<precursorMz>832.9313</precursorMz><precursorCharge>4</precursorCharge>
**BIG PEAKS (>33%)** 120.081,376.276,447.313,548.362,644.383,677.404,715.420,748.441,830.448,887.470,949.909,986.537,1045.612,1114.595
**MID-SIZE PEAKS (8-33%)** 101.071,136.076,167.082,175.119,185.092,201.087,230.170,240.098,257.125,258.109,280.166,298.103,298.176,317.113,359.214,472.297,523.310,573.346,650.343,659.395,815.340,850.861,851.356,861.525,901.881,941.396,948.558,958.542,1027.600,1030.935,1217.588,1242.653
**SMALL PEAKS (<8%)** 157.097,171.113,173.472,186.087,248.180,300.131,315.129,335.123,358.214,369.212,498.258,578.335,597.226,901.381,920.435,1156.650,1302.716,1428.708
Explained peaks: 376.276 = y1, 447.313 = y2, 548.362 = y3, 677.404 = y4, 748.441 = y5, 861.525 = y6, 948.558 = y7, 1045.612 = y8, 523.310 = y8^2, 1302.716 = y10, 359.214 = b1, 472.297 = b2, 573.346 = b3, 644.383 = b4, 715.420 = b5, 830.448 = b6, 887.470 = b7, 986.537 = b8, 1114.595 = b9, 1242.653 = b10, 1428.708 = b12, 659.395 = y4-18, 1027.600 = y8-18, 1156.650 = y9-17, 578.335 = y9-18^2, 958.542 = a8, 157.097 = internal-GV, 167.082 = internal-PS-18, 171.113 = internal-AV, 185.092 = internal-PS, 186.087 = internal-QG, 201.087 = internal-EA, 240.098 = internal-QE-18, 257.125 = internal-QQ, 258.109 = internal-QE, 280.166 = internal-PSL-18, 298.176 = internal-PSL, 300.131 = internal-NGQ, 315.129 = internal-QGE, 369.212 = internal-PSLA, 498.258 = internal-PSLAE, 101.071 = imm. Q, 230.170 = cleaved tag
Candidate peptides:
- [+229.1629]-EITAADGVQQGENGQEAVEQPSLAETAK[+229.1629] (confidence 99%)
Modified residues: a TMT 6/10/11-plex tag on the N-terminus and a TMT 6/10/11-plex tag on K28 | Theoretical neutral mass: 3327.6836 Da | Precursor mass error: +3.7 ppm | Source protein: Acetolactate synthase small subunit-like protein (CTHT_0008710, G0S046) | Measured neutral mass: 3327.696 Da

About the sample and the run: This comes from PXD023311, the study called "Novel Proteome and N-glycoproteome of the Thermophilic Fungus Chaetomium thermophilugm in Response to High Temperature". In terms of species, the sample is from Thermochaetoides thermophila. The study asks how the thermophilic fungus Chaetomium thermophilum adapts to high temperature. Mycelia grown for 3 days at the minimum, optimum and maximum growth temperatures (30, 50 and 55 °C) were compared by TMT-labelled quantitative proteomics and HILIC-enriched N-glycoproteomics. Conditions of this sample: strain: CGMCC 3.17990; material: mycelium; medium: CCM medium; time: 3 days growth; temperature: 30, 50 and 55 °C mixed in one TMT set; fraction: 1. Cleavage enzyme: trypsin. Peptides were fragmented with HCD and the spectra were recorded on Q Exactive Plus.